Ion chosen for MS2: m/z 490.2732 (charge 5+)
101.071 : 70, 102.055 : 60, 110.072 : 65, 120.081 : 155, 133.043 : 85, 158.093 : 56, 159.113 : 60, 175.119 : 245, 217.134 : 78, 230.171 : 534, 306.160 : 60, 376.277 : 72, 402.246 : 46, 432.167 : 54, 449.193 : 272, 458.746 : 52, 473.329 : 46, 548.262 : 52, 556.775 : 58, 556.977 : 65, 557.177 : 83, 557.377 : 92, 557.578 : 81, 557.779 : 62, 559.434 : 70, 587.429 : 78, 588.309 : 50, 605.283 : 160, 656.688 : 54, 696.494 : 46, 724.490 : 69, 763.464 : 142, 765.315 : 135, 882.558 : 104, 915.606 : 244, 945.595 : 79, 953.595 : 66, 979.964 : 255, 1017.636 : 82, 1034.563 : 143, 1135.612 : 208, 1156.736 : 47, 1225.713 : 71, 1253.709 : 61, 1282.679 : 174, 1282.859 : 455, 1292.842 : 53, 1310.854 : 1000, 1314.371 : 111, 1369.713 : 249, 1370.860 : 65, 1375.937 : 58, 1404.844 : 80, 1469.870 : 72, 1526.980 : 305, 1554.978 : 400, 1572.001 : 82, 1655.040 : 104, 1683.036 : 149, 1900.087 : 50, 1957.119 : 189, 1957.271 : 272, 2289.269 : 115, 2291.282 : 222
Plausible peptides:
* [+229.1629]-K[+229.1629]HTGAK[+229.1629]PFQC[+57.0215]GVC[+57.0215]NR (confident, 99%)
Elemental formula: C97[13C]12H178N29[15N]3O27S2
Monoisotopic mass: 2446.3294 Da
Intensity explained: 54%
Backbone bonds with an ion: 11 of 14
Source protein: Krueppel-like factor 5 (KLF5, Q13887)
Location: 426-440
Measured neutral mass: 2446.330 Da
Residues whose order the peaks leave open: T3-G4, P7-F8, C13-N14
Identified fragments: Imm-Q at 101.07 | Imm-H at 110.07 | Imm-F at 120.08 | Imm-C(cam) at 133.04 | y1-NH3 at 158.09 | y1 at 175.12 | intact tag at 230.17 | y3-NH3 at 432.17 | y3 at 449.19 | y4 at 548.26 | a1 at 559.43 | b1 at 587.43 | y5 at 605.28 | a2 at 696.49 | b2 at 724.49 | y6 at 765.32 | b4 at 882.56 | b5 at 953.60 | a6 at 1282.86 | b6-H2O at 1292.84 | b6 at 1310.85 | a8 at 1526.98 | b8 at 1554.98 | a9 at 1655.04 | b9 at 1683.04 | b11 at 1900.09

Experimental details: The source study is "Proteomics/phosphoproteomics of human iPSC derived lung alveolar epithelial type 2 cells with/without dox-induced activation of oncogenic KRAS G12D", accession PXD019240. Sample source (organism): Homo sapiens. Recorded for this sample: strain: iPSC line with NKX2-1 GFP and SFTPC tdTomato reporters; material: iPSC-derived alveolar epithelial type 2 cells; genotype: doxycycline-inducible KRAS G12D in AAVS1; extract: whole proteome; tmt mix: doxycycline vs vehicle. The enzyme used for digestion was trypsin. Mass spectrometer: Q Exactive HF-X. Fragments with a clear isotope pattern were recalculated as singly charged ions.